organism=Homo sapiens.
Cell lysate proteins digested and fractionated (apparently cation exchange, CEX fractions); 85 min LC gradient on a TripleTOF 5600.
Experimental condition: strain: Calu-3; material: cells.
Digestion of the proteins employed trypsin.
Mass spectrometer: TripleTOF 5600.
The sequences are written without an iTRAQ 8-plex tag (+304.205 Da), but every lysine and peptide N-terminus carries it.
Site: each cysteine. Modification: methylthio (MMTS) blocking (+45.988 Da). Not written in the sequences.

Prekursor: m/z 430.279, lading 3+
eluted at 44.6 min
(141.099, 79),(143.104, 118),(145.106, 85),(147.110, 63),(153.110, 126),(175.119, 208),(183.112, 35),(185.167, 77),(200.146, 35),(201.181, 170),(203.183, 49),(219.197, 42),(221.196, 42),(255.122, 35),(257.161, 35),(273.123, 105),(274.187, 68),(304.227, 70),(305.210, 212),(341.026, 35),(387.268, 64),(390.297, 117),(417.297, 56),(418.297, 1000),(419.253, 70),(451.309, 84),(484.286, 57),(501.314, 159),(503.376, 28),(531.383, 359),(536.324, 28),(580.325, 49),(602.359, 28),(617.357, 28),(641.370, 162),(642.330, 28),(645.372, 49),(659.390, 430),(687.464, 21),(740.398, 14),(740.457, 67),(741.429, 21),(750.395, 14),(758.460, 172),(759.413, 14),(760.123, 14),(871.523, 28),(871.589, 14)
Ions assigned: 175.119: y1; 257.161: y2-NH3; 274.187: y2; 305.210: intact tag; 387.268: y3; 390.297: a1; 418.297: b1; 484.286: y4-NH3; 501.314: y4; 503.376: a2; 531.383: b2; 602.359: y5; 641.370: y6-H2O; 659.390: y6; 687.464: b4; 741.429: y7-NH3; 758.460: y7; 871.523: y8
Likeliest peptide: ILVGTNLVR [99%]
Formula: C51[13C]7H105N16[15N]O15
From protein: Vacuolar protein sorting-associated protein 35 (VPS35, Q96QK1)
Organism: Homo sapiens
Measured neutral mass: 1287.815 Da
Order taken from the database: none